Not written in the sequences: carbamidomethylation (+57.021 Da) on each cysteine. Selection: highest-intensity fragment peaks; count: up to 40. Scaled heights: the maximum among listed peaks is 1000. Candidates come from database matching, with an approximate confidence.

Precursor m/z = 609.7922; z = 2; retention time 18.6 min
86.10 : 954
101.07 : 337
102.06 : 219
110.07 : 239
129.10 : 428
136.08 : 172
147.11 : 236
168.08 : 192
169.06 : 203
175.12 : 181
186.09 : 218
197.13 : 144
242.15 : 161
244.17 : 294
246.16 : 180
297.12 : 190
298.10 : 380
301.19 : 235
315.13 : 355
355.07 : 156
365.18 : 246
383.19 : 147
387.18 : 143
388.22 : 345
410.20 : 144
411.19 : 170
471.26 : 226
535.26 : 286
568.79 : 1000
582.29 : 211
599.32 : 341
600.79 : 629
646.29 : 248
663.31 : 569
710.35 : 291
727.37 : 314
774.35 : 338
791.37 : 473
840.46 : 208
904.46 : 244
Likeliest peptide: QGELQQM(ox)SGPK (99%)
Mods: oxidation on M7
Mass error: -1.0 ppm
Bond coverage: 9 of 10
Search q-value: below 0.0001
Species: Mus musculus
Identified fragments: 147.11 [y1]; 244.17 [y2]; 301.19 [y3]; 388.22 [y4]; 535.26 [y5]; 663.31 [y6]; 791.37 [y7]; 904.46 [y8]; 186.09 [b2]; 315.13 [b3]; 129.10 [y1-H2O]; 471.26 [y5-CH4SO]; 599.32 [y6-CH4SO]; 646.29 [y6-NH3]; 727.37 [y7-CH4SO]; 774.35 [y7-NH3]; 387.18 [y7-H2O 2+]; 840.46 [y8-CH4SO]; 168.08 [b2-H2O]; 169.06 [b2-NH3]; 297.12 [b3-H2O]; 298.10 [b3-NH3]; 410.20 [b4-H2O]; 411.19 [b4-NH3]; 101.07 [a1]; 600.79 [parent-H2O 2+]; 242.15 [int LQ]; 86.10 [immonium L/I]; 102.06 [immonium E]

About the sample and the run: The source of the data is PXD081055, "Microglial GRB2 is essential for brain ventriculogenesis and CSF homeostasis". Taxonomy: Mus musculus. The sample: material: whole brain; genotype: wild type (Grb2 fl/fl control). The digest was prepared with trypsin. Fragmentation was carried out by HCD, with Q Exactive Plus as the instrument.